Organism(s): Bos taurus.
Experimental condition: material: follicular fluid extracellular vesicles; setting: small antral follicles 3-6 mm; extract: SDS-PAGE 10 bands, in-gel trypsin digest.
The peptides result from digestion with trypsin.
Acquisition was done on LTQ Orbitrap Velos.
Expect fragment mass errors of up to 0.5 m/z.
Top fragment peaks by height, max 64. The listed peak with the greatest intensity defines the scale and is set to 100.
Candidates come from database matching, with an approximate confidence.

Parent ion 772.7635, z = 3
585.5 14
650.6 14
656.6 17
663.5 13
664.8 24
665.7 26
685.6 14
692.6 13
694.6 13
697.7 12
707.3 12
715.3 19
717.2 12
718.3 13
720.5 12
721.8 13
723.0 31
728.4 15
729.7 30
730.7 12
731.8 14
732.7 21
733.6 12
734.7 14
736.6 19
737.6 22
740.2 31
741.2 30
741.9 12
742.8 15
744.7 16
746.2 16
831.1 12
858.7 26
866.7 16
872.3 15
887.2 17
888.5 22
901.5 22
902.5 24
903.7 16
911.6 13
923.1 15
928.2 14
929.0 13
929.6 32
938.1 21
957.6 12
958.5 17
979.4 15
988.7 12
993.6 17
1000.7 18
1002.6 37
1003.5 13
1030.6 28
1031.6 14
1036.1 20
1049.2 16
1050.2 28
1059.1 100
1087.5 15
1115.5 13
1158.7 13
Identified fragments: {"585.5": "y5", "656.6": "y6", "694.6": "y14++ or b14++", "723.0": "y15++", "831.1": "b17++", "858.7": "y8", "866.7": "b18++", "923.1": "b19++", "929.6": "y9", "938.1": "y19++", "1000.7": "y10", "1002.6": "y20++", "1030.6": "b10", "1031.6": "b10 iso1", "1036.1": "b21++", "1059.1": "y21++", "1158.7": "b11"}
Putative peptide: AKIEVSEDGTKASAATTAILIAR
Est. probability: 99%
Elemental formula: C99H174N28O35; Monoisotopic mass: 2315.2696 Da; Share of listed intensity explained: 35%; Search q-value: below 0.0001; Precursor neutral mass: 2315.269 Da